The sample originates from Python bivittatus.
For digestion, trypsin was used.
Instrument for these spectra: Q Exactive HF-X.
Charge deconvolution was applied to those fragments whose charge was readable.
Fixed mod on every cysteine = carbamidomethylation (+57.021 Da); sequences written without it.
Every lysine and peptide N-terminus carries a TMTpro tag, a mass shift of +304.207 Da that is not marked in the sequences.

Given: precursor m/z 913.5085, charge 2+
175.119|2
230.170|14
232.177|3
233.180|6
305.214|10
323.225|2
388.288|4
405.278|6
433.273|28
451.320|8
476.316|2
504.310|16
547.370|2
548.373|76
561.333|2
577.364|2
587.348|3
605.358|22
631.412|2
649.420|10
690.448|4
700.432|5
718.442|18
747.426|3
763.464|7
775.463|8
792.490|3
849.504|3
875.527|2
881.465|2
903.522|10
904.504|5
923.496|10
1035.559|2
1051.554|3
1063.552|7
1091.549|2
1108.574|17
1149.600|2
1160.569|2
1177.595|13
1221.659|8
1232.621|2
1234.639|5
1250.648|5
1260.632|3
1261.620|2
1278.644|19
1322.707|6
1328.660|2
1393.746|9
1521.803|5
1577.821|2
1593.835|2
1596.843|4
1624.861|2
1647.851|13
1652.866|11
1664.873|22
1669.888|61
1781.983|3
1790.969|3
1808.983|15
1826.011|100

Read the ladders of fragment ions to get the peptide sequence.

For the precursor at m/z 913.5085 in charge state 2+, the neutral mass is 1825.002 Da.

y ions, from the C-terminus, starting at water plus a proton (19.018):
y1 451.320: +432.302 = K(+304.21)
y2 548.373: +97.053 = P
y3 649.420: +101.047 = T
y4 763.464: +114.044 = N
y5 923.496: +160.032 = C(+57.02)
y6 1051.554: +128.058 = Q
y7 1108.574: +57.020 = G
y8 1221.659: +113.085 = L/I
y9 1322.707: +101.048 = T
y10 1393.746: +71.039 = A
Remainder from the last y ion to MH+: 432.26 = Q with the terminal +304.21

b ions: N-terminus first, starting mass one proton (1.007):
b1 433.273: +432.266 = Q with the terminal +304.21
b2 504.310: +71.037 = A
b3 605.358: +101.048 = T
b4 718.442: +113.084 = L/I
b5 775.463: +57.021 = G
b6 903.522: +128.059 = Q
b7 1063.552: +160.030 = C(+57.02)
b8 1177.595: +114.043 = N
b9 1278.644: +101.049 = T
Last b ion to MH+ minus water: 529.36 = maybe K(+304.21) + P; order not shown

Match: QATLGQCNTPK, calculated mass 1825.001 Da. The steps do not tell L from I, so the letters chosen there are not shown by the ladders.

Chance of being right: 99%
Interpreted peaks: intact tag (305.21), a1 (405.28), b1 (433.27), y1 (451.32), a2 (476.32), b2 (504.31), y2 (548.37), a3 (577.36), b3-H2O (587.35), b3 (605.36), y3-H2O (631.41), y3 (649.42), a4 (690.45), b4-H2O (700.43), b4 (718.44), y4 (763.46), b5 (775.46), a6 (875.53), b6 (903.52), precursor-H2O++ (904.50), y5 (923.50), a7 (1035.56), y6 (1051.55), b7 (1063.55), y7-NH3 (1091.55), y7 (1108.57), a8 (1149.60), b8-NH3 (1160.57), b8 (1177.60), y8 (1221.66), a9 (1250.65), b9-H2O (1260.63), b9-NH3 (1261.62), b9 (1278.64), y9 (1322.71), y10 (1393.75), precursor (1826.01)